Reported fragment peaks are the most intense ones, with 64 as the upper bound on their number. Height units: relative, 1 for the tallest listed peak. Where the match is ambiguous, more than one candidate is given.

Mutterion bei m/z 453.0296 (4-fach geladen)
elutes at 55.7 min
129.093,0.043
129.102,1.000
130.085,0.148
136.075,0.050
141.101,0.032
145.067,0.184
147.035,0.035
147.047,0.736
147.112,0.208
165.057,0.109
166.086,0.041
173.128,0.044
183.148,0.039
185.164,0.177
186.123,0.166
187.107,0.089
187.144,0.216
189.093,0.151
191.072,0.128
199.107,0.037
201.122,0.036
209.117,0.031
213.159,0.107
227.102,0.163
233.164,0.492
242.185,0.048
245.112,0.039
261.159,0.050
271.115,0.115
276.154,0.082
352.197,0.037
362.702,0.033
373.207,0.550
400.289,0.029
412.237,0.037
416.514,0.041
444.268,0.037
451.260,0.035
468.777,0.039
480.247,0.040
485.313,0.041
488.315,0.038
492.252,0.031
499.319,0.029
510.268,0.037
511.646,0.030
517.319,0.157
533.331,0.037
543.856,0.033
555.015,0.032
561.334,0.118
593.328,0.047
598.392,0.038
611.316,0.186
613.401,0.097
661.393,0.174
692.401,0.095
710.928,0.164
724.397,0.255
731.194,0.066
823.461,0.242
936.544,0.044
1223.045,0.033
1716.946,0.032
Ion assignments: y1 +K at 147.112 | y2 +E at 276.154 | y3 +P at 373.207 | y3²⁺ at 187.107 | y4 +H at 510.268 | y5 +T at 611.316 | y6 +L at 724.397 | y6²⁺ at 362.702 | y7 +V at 823.461 | y7²⁺ at 412.237 | y8 +L at 936.544 | y8²⁺ at 468.777 | y10²⁺ +GK at 561.334 | y12²⁺ +SL at 661.393 | y13²⁺ +V at 710.928 | b2 +FL at 261.159 | y1-H2O at 129.102 | y1-NH3 at 130.085 | y4-H2O at 492.252 | b3-H2O²⁺ at 186.123 | b9-NH3²⁺ at 485.313 | a2 at 233.164 | int SL-CO at 173.128 | int LV-CO at 185.164 | int PE-CO at 199.107 | int SL at 201.122 | int LV at 213.159 | int PE at 227.102 | int LK at 242.185 | int LTH at 352.197
Assignment: FLKVSLGKLVLTHPEK, probability 0.99
Mods: none; Monoisotopic mass: 1808.0924 Da; Matched intensity: 63%; Backbone bonds with an ion: 12 of 15; Organism: Mus musculus; Precursor neutral mass: 1808.089 Da; Order taken from the database: F1-L2, S5-L6, G7-K8

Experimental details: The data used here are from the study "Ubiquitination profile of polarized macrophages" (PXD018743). The analysed material came from Mus musculus. Sample conditions: material: macrophages; treatment: vehicle (PBS); extract: K-ε-GG ubiquitin remnant peptide enrichment. Cleaved with trypsin. For these measurements the instrument was Q Exactive and fragmentation was done by HCD.